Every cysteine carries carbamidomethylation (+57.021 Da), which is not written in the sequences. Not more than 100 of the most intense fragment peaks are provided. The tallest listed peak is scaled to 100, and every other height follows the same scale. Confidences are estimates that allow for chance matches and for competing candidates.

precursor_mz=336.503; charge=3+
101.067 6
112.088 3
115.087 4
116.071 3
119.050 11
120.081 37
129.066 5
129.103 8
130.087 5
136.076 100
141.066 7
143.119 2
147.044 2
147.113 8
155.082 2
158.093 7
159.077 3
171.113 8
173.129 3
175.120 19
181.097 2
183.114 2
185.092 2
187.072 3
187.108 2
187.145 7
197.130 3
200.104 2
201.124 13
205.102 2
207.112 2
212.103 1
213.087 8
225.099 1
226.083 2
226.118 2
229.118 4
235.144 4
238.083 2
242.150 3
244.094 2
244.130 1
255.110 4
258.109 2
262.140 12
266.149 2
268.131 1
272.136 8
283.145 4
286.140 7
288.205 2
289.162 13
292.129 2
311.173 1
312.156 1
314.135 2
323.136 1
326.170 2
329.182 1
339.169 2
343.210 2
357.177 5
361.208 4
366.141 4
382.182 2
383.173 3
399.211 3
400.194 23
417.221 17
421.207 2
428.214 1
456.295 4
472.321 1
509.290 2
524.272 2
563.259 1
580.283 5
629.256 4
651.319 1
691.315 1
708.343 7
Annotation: y1 175.120 | y2 289.162 | y3 417.221 | y4 580.283 | y5 651.319 | y6 708.343 | b2 187.072 | b4 357.177 | b5 428.214 | y1-NH3 158.093 | y2-NH3 272.136 | y3-H2O 399.211 | y3-NH3 400.194 | y4-NH3 563.259 | y6-NH3 691.315 | b4-H2O 339.169 | a2 159.077 | a4 329.182 | int. GA 129.066 | int. LG-CO 143.119 | int. LG 171.113 | int. DL-CO 201.124 | int. DL 229.118 | int. LGA 242.150 | int. DLG 286.140 | int. YQ 292.129 | immonium R-NH3 112.088 | immonium Y 136.076
Ranked matches:
#1 ADLGAYQNR - 99%
PTMs: none; Formula: C42H66N14O15; Calculated monoisotopic mass: 1006.4832 Da; Bond coverage: 7 of 8; Observed mass: 1006.487 Da; Residues whose order the peaks leave open: A1-D2

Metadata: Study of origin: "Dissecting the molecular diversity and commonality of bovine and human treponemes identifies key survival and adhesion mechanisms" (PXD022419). Recorded for this sample: organism: Treponema sp. T19; material: cell pellet. Proteolysis: trypsin. Note that the instrument was Q Exactive.